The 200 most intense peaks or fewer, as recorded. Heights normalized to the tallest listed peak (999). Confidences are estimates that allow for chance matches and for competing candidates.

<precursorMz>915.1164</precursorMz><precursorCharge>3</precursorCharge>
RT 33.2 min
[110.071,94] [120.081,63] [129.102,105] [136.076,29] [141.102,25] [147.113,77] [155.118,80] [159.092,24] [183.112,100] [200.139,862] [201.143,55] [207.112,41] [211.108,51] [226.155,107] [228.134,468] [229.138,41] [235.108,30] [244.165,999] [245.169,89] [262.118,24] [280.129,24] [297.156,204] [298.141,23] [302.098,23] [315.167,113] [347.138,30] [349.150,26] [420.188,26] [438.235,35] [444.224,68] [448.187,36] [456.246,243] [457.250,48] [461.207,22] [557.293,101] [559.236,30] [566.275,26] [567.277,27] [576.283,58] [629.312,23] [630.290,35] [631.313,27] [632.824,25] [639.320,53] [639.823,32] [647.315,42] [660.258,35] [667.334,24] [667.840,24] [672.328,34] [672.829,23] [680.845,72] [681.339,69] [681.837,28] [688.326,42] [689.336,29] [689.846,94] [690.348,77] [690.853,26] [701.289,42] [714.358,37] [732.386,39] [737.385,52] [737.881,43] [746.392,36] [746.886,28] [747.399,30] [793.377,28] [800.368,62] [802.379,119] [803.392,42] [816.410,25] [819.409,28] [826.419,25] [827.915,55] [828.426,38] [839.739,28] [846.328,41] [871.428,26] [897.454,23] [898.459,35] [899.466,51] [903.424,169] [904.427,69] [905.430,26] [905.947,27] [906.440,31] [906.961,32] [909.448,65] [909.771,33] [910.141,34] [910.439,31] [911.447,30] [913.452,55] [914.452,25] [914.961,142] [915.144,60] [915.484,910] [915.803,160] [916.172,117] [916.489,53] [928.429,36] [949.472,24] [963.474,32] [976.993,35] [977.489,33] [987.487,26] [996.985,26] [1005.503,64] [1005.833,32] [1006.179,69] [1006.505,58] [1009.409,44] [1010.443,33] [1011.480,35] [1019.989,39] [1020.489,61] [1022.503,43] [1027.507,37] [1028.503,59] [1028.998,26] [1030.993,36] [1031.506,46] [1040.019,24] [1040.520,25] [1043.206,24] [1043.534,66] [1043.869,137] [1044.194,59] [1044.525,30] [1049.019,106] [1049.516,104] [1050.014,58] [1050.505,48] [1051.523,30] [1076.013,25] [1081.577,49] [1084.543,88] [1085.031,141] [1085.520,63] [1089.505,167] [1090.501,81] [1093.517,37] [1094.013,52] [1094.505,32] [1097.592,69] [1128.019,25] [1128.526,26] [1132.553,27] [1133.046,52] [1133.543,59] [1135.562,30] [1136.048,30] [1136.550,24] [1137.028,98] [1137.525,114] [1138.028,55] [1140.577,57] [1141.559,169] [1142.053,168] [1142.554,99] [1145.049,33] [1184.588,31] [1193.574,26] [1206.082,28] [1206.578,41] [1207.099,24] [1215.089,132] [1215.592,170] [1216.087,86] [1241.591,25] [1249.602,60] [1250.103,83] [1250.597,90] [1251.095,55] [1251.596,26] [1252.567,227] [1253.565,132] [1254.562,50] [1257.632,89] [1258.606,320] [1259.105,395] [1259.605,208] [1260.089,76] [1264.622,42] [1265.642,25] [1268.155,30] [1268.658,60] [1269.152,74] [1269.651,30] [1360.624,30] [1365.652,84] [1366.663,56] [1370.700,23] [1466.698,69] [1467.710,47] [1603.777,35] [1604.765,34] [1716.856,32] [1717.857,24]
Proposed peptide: NLSFNASGHVLHTIYWTNMTPDPK (confidence 99%)
Modified residues: none
Theoretical neutral mass: 2742.3224 Da
Error: +1.8 ppm
Cleavages seen: 21 of 23
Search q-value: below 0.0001
Protein: Superoxide dismutase (Amuc_1592, B2ULM5)
Neutral mass: 2742.327 Da
Residues the ladder does not order: N1-L2, P21-D22
Annotation: y1+ (147.113), y2+ (244.165), y4+ (456.246), y5+ (557.293), y6+ (688.326), y7+ (802.379), y8+ (903.424), y9+ (1089.505), y10+ (1252.567), y11+ (1365.652), y12+ (1466.698), y13+ (1603.777), y14+ (1716.856), y16++ (976.993), y17++ (1005.503), y18++ (1049.019), y19++ (1084.543), y20++ (1141.559), y21++ (1215.089), y22++ (1258.606), b2+ (228.134), b3+ (315.167), b5+ (576.283), b6+ (647.315), b9+ (928.429), b10+ (1027.507), b11+ (1140.577), b12++ (639.320), b13++ (689.846), b14++ (746.392), b15++ (827.915), b18++ (1028.503), y1-H2O+ (129.102), y2-H2O+ (226.155), y4-H2O+ (438.235), y13-H2O++ (793.377), y15-H2O++ (899.466), y17-NH3++ (996.985), y18-H2O++ (1040.019), y19-NH3++ (1076.013), y20-H2O++ (1132.553), y20-NH3++ (1133.046), y21-H2O++ (1206.082), y22-H2O++ (1249.602), b2-NH3+ (211.108), b3-H2O+ (297.156), b3-NH3+ (298.141), b4-H2O+ (444.224), b6-H2O+ (629.312), b6-NH3+ (630.290), b13-H2O++ (680.845), b14-H2O++ (737.385), b15-NH3++ (819.409), b18-NH3++ (1019.989), b19-H2O++ (1085.031), b20-H2O++ (1135.562), b20-NH3++ (1136.048), b22-H2O++ (1241.591), a2+ (200.139), parent-NH3+++ (909.448), int SF-CO (207.112), int SF (235.108), int FN (262.118), int TNM (347.138), int SFN (349.150), int SFNA (420.188), int TNMT (448.187), imm H (110.071), imm F (120.081), imm Y (136.076), imm W (159.092), a2+ isotope (201.143), b2+ isotope (229.138), y2+ isotope (245.169), y4+ isotope (457.250), b12++ isotope (639.823), y6+ isotope (689.336), b13++ isotope (690.348), b13++ 2nd isotope (690.853), b14-H2O++ isotope (737.881), y8+ isotope (904.427), y8+ 2nd isotope (905.430), y16++ isotope (977.489), b18-NH3++ isotope (1020.489), b18++ isotope (1028.998), y18-H2O++ isotope (1040.520), y18++ isotope (1049.516), y18++ 2nd isotope (1050.014), y9+ isotope (1090.501), y20-NH3++ isotope (1133.543), b20-NH3++ isotope (1136.550), y20++ isotope (1142.053), y20++ 2nd isotope (1142.554), y21-H2O++ isotope (1206.578), y21++ isotope (1215.592), y21++ 2nd isotope (1216.087), y22-H2O++ isotope (1250.103), y22-H2O++ 2nd isotope (1250.597), y22-H2O++ 3rd isotope (1251.095), y10+ isotope (1253.565), y10+ 2nd isotope (1254.562), y22++ isotope (1259.105), y22++ 2nd isotope (1259.605), y11+ isotope (1366.663), y12+ isotope (1467.710), y14+ isotope (1717.857)

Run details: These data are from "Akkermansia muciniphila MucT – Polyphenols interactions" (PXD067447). The sample originates from Akkermansia muciniphila ATCC BAA-835. Sample details: strain: MucT (ATCC BAA-835); material: cells; medium: basal medium; treatment: vehicle control; time: 12 h. Digested with trypsin. Acquisition: HCD on Orbitrap Exploris 480.